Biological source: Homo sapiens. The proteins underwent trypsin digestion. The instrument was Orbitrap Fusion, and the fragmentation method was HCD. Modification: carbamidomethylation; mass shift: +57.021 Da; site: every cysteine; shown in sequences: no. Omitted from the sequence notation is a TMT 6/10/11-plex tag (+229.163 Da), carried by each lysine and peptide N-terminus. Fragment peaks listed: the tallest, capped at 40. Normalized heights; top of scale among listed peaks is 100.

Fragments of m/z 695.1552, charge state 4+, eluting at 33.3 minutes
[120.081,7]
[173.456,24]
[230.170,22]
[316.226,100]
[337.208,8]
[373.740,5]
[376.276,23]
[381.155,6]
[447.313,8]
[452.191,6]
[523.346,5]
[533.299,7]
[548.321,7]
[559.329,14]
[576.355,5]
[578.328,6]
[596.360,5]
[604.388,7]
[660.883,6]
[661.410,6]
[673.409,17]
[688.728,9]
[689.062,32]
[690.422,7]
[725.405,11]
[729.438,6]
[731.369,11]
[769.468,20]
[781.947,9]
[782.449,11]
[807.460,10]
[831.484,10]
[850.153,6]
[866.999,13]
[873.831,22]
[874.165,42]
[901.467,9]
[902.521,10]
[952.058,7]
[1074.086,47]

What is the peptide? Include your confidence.
ESQFLKEELVAAVEDVRK
Reliability: 0.99

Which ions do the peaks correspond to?
y(1) 376.276, y(3)++ 316.226, y(4)++ 373.740, y(11)++ 729.438, b(6)++ 596.360, b(7)++ 660.883, b(8)++ 725.405, b(9)++ 781.947, b(10)++ 831.484, b(11)++ 866.999, b(12)++ 902.521, b(13)++ 952.058, b(15)++ 1074.086, imm. F 120.081, tag ion 230.170, b(9)++ isotope 782.449

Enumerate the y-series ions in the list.
y1, y3, y4 and y11.

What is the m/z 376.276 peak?
Ion: y(1). m/z: 376.276. Corresponds to the last residue (K), charge 1+.

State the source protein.
Catenin alpha-1 (CTNNA1, P35221), residues 82 to 99.

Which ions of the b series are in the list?
b6, b7, b8, b9, b10, b11, b12, b13 and b15.